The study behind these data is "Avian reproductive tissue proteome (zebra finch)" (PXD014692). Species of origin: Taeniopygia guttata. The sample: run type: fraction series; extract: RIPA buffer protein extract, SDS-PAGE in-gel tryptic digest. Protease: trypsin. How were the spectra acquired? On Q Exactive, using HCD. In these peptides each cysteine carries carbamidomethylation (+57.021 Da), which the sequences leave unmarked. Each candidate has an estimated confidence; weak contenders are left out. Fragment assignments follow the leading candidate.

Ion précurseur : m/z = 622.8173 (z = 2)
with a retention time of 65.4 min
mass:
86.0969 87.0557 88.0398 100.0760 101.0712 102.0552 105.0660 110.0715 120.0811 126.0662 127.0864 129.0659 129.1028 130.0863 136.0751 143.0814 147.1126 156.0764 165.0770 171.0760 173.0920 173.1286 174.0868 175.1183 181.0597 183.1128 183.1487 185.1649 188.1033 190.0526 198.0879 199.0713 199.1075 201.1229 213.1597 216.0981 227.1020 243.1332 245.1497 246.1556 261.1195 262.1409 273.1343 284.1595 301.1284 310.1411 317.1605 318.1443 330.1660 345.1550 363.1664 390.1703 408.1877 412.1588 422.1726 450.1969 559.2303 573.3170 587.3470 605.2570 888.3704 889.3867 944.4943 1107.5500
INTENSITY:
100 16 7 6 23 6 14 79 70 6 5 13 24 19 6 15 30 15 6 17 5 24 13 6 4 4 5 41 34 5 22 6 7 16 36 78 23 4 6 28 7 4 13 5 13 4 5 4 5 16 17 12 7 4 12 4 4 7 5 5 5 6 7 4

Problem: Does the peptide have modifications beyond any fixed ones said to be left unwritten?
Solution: No, there is none to report.

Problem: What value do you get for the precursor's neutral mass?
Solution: Subtract 1.00728 from the m/z and multiply the result by 2: 1243.620 Da.

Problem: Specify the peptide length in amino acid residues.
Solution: The peptide is 10 residues long.

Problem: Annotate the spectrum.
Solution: y1 +R (175.1183), y2 +A (246.1556), y5 +ILD (587.3470), y8 +EVE (944.4943), y9 +Y (1107.5500), b2 +HY (301.1284), b3-H2O (412.1588), a2 (273.1343), imm(L/I) (86.0969), imm(D) (88.0398), imm(E) (102.0552), imm(H) (110.0715), imm(Y) (136.0751)

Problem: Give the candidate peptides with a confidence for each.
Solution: HYEVEILDAR - confident